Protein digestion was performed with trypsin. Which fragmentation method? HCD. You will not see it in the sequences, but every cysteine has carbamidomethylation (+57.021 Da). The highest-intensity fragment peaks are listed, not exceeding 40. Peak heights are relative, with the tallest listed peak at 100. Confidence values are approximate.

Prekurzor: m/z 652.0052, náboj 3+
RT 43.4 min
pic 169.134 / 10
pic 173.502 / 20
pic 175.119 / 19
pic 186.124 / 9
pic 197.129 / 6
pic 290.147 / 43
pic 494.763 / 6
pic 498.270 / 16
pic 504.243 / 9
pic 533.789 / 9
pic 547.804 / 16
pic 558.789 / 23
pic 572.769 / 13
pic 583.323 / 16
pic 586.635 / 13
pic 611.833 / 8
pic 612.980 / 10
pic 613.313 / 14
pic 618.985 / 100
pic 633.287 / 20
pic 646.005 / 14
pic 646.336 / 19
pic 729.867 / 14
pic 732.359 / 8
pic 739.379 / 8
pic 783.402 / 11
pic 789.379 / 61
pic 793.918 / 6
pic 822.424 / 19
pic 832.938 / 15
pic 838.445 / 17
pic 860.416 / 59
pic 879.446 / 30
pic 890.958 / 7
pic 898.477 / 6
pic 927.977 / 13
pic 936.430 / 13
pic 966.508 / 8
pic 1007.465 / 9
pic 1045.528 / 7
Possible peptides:
1) VPNGKNLDAGKAGVEVDDR (0.99)
Mass error: +1.1 ppm
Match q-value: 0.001
Neutral mass: 1952.994 Da
Residues whose order the peaks leave open: N6-D8, V16-D17
Fragment assignments: 169.134 [a2] | 175.119 [y1] | 186.124 [int GK] | 197.129 [b2] | 290.147 [y2] | 494.763 [y9^2] | 504.243 [y4] | 547.804 [b11^2] | 558.789 [y11^2] | 583.323 [b12^2] | 586.635 [y17^3] | 611.833 [b13^2] | 618.985 [y18^3] | 633.287 [y5] | 646.005 [prec-H2O^3] | 646.336 [prec-NH3^3] | 729.867 [y14^2] | 732.359 [y6] | 789.379 [y7] | 793.918 [y15^2] | 822.424 [y16^2] | 832.938 [b17^2] | 838.445 [b8] | 860.416 [y8] | 879.446 [y17^2] | 927.977 [y18^2] | 966.508 [b10] | 1045.528 [y10]